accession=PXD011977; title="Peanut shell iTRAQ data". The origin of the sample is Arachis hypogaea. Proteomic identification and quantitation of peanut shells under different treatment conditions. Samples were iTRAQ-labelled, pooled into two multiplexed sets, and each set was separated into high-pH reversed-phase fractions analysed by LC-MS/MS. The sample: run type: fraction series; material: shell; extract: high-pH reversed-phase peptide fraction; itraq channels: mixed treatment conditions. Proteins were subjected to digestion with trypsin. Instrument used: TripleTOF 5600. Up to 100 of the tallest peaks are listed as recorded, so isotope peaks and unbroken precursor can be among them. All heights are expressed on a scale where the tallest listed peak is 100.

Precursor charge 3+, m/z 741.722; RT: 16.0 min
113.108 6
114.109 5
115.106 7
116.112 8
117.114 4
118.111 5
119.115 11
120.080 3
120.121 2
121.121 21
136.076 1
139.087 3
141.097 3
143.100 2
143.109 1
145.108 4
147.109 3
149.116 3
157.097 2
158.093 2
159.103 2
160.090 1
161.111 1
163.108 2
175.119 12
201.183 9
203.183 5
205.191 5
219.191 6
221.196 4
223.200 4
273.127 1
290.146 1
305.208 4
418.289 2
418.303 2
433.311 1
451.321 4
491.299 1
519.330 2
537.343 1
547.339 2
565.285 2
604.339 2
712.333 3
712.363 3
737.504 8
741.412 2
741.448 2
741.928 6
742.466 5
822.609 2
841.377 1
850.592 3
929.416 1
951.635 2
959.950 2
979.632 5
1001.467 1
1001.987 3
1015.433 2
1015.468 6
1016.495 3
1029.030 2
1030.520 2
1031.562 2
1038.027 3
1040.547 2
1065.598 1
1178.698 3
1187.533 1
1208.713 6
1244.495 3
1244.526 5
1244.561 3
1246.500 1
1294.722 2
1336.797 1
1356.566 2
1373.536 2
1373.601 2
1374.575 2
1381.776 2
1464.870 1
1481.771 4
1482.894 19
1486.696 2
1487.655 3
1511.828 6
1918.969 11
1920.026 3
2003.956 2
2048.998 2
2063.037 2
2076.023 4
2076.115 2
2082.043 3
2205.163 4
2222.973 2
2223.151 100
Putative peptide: (itraq8)-K(itraq8)LEGGDSSEFQFDR
Certainty: 0.99
Elemental formula: C83[13C]14H151N25[15N]2O32; Share of listed intensity explained: 31%; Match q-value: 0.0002; Precursor neutral mass: 2222.144 Da; Residues whose order the peaks leave open: F10-F12
Labelled peaks: 113.11 (tag reporter), 114.11 (tag reporter), 115.11 (tag reporter), 116.11 (tag reporter), 117.11 (tag reporter), 118.11 (tag reporter), 119.12 (tag reporter), 120.12 (tag reporter), 121.12 (tag reporter), 158.09 (y1-NH3), 175.12 (y1), 290.15 (y2), 305.21 (intact tag), 547.34 (b5²⁺), 712.33 (y5), 737.50 (b1), 822.61 (a2), 841.38 (y6), 850.59 (b2), 951.64 (a3), 979.63 (b3), 1015.43 (y8), 1016.50 (b13-NH3²⁺), 1208.71 (b6), 1244.53 (y11), 1373.54 (y12), 1511.83 (b9), 2049.00 (b13)